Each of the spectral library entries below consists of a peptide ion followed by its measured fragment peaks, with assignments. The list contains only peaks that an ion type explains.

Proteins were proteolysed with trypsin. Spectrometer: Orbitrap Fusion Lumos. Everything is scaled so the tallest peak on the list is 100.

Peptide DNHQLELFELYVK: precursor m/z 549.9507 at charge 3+
- 147.112 24 (y1)
- 215.139 8 (int(LE-CO))
- 233.164 12 (int(LF-CO))
- 243.134 18 (int(LE))
- 246.181 24 (y2)
- 249.123 11 (int(FE-CO))
- 249.159 6 (int(LY-CO))
- 261.158 9 (int(LF))
- 266.124 10 (int(HQ))
- 277.118 30 (int(FE))
- 277.155 12 (int(LY))
- 349.125 8 (b3-H2O)
- 350.109 7 (b3-NH3)
- 367.135 27 (b3)
- 390.202 36 (int(ELF))
- 406.195 17 (int(ELY))
- 409.243 33 (y3)
- 478.167 17 (b4-NH3)
- 495.194 88 (b4)
- 503.286 7 (int(LELF))
- 508.252 8 (int(HQLE))
- 522.327 55 (y4)
- 553.267 12 (int(FELY))
- 580.282 42 (a5)
- 591.253 11 (b5-NH3)
- 608.280 65 (b5)
- 633.356 7 (y5-H2O)
- 651.369 71 (y5)
- 720.296 17 (b6-NH3)
- 737.319 100 (b6)
- 798.436 96 (y6)
- 850.401 33 (b7)
- 911.518 34 (y7)
Confidence: fairly confident